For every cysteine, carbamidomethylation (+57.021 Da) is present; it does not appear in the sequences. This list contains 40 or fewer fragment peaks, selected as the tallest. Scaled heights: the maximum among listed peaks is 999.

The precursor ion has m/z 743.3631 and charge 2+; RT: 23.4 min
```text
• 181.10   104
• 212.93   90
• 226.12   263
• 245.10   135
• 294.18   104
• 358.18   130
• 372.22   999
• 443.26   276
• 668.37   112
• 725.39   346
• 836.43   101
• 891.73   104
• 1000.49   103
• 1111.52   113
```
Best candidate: M(+15.99)PLQM(+15.99)QGPQAPQK - 99%
PTMs: oxidation on M1 and oxidation on M5
Calculated mass: 1484.7116 Da
Intensity explained: 93%
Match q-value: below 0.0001
Measured neutral mass: 1484.712 Da
Fragment ions:
```text
• 181.10   104 (b2-CH4SO)
• 212.93   90 (?)
• 226.12   263 (PQ internal)
• 245.10   135 (b2)
• 294.18   104 (b3-CH4SO)
• 358.18   130 (b3)
• 372.22   999 (y3)
• 443.26   276 (y4)
• 668.37   112 (y6)
• 725.39   346 (y7)
• 836.43   101 (y8-NH3)
• 891.73   104 (?)
• 1000.49   103 (y9)
• 1111.52   113 (y10-NH3)
```

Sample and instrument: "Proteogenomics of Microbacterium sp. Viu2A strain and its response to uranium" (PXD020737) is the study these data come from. Organism(s): Microbacterium sp. The sample: strain: Viu2A. Protease for the digest: trypsin. Instrument of acquisition: Q Exactive HF.